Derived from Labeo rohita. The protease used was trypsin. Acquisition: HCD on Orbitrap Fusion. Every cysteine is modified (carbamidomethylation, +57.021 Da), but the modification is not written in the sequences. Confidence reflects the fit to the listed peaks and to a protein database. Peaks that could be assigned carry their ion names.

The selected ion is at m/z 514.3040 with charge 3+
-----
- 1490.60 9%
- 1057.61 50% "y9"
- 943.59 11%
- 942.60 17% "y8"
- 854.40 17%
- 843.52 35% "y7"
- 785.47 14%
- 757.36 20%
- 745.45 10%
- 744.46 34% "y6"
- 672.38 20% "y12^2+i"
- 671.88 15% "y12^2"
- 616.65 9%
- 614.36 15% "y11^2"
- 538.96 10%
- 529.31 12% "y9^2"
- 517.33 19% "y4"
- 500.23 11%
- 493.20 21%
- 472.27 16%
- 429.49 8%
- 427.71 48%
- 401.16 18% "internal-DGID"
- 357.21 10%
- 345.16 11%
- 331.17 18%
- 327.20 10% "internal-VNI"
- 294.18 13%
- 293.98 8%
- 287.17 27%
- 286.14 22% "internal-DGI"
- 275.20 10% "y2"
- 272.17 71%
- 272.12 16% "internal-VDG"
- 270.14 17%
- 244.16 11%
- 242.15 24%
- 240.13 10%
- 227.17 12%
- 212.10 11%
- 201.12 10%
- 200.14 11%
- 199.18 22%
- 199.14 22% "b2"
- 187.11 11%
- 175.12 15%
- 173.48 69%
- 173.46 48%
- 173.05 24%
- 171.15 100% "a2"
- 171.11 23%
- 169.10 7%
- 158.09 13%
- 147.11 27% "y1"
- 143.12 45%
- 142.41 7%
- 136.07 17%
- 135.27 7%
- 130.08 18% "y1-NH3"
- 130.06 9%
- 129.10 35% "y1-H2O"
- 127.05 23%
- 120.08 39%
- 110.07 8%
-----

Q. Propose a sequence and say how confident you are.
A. VVDGIDVVNIIEKK, 0.99

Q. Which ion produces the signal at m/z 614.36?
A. m/z: 614.36 | Ion: y11^2 | Description: the last 11 residues (GIDVVNIIEKK), charge 2+